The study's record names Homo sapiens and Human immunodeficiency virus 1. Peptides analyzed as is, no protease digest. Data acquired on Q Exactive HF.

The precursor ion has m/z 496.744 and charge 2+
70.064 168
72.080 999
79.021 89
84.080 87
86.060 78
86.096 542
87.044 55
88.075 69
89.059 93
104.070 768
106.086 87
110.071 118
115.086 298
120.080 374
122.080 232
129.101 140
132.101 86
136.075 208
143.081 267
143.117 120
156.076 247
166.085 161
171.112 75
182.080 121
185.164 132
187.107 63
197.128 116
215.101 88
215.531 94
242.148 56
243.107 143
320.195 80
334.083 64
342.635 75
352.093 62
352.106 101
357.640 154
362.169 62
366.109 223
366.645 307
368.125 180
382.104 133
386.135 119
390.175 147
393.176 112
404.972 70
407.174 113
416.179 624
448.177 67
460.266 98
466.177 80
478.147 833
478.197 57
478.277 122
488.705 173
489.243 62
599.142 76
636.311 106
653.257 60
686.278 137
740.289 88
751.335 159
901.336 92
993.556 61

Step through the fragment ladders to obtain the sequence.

From precursor m/z 496.744 and charge 2+, the neutral mass comes to 991.473 Da.

y ions, from the C-terminus, starting at water plus a proton (19.018):
y1 156.076: +137.058 = H
y2 243.107: +87.031 = S
y3 390.175: +147.068 = F
y4 489.243: +99.068 = V
y5 636.311: +147.068 = F
y6 751.335: +115.024 = D
What is left from the last y ion to MH+: 241.15 = a mass that would fit L/I + Q

Starting from a proton (1.007), the b series reads from the N-terminus:
b2 143.081: +142.074 = a mass that would fit A + A
b3 242.148: +99.067 = V

Combined: <gap 142.074>VDFVFSH. These steps give only the mass of each gap.

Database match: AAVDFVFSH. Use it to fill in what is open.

Gap 142.074 -> AA (142.074)
Total: 991.476 Da calculated, 991.473 Da from the precursor.

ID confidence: 0.99
Fragment ions:
- 156.076: y1 +H
- 243.107: y2 +S
- 390.175: y3 +F
- 489.243: y4 +V
- 636.311: y5 +F
- 751.335: y6 +D
- 143.081: b2 +AA
- 242.148: b3 +V
- 115.086: a2
- 362.169: internal VDF
- 72.080: immonium V
- 110.071: immonium H
- 120.080: immonium F